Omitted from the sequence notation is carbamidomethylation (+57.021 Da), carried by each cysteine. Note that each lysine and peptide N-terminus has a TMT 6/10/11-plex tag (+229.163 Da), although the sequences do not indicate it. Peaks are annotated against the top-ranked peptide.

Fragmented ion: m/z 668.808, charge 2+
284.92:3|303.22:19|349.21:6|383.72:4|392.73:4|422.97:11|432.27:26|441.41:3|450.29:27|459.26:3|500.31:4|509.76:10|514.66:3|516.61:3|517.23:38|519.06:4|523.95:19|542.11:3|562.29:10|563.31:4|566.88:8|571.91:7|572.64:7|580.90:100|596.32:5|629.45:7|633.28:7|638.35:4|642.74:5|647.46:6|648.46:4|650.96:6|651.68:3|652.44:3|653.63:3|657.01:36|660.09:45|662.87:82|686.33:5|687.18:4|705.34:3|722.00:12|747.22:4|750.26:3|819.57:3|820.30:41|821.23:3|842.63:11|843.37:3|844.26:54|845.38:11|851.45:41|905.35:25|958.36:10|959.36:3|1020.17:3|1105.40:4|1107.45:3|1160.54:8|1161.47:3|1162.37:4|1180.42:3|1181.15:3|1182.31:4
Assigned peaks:
* 432.27 = b2
* 517.23 = y4
* 660.09 = parent-H2O 2+
* 705.34 = b4
* 820.30 = b5
* 821.23 = b5 isotope
* 905.35 = y7
* 1162.37 = b8
Match: SDSWDNNNR
Confidence: 99%
Other contenders: nothing close
Modified residues: only the fixed ones | Formula: C51[13C]4H82N17[15N]O21 | Calculated mass: 1335.6006 Da | Share of listed intensity explained: 23% | Bond coverage: 4 of 8 | Source protein: Trinucleotide repeat-containing gene 6B protein (Tnrc6b, Q8BKI2) | Location: 507-515 | Taxon: Mus musculus | Neutral mass: 1335.601 Da

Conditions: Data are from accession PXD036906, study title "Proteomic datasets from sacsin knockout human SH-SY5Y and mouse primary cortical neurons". Sample source (organism): Mus musculus. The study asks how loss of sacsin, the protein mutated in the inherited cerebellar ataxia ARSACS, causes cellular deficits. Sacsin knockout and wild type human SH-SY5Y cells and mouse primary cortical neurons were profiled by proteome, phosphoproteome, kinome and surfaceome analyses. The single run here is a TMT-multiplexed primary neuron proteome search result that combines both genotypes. For digestion, trypsin was used. The fragments were produced by CID. Fragment m/z values are accurate only to about 0.5.